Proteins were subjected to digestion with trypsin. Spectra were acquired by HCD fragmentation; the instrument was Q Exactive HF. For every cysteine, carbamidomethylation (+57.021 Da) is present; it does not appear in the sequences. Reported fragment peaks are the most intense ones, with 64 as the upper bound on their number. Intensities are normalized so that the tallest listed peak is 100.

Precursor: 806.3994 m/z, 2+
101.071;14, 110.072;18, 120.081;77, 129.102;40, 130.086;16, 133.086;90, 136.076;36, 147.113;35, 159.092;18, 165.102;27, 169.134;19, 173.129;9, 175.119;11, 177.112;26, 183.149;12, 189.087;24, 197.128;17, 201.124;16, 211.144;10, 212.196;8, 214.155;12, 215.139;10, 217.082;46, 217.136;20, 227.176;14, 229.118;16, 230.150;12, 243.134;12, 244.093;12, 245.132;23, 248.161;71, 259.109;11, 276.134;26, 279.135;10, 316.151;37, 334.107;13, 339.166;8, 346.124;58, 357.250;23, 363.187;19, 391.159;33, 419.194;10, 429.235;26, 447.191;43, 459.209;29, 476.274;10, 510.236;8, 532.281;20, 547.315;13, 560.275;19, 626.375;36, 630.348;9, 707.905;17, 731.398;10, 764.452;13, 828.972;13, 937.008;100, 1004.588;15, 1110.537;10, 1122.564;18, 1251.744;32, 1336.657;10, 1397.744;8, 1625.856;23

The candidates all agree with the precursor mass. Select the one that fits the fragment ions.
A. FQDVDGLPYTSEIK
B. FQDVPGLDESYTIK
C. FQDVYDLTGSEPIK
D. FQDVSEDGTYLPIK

FQDVYDLTGSEPIK, choice C.

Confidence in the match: 0.99
Labelled peaks: 101.07 (immonium Q), 120.08 (immonium F), 129.10 (y1-H2O), 130.09 (y1-NH3), 136.08 (immonium Y), 147.11 (y1), 259.11 (b2-NH3), 276.13 (b2), 357.25 (y3), 391.16 (b3), 630.35 (y6), 731.40 (y7), 1122.56 (y10), 1336.66 (y12)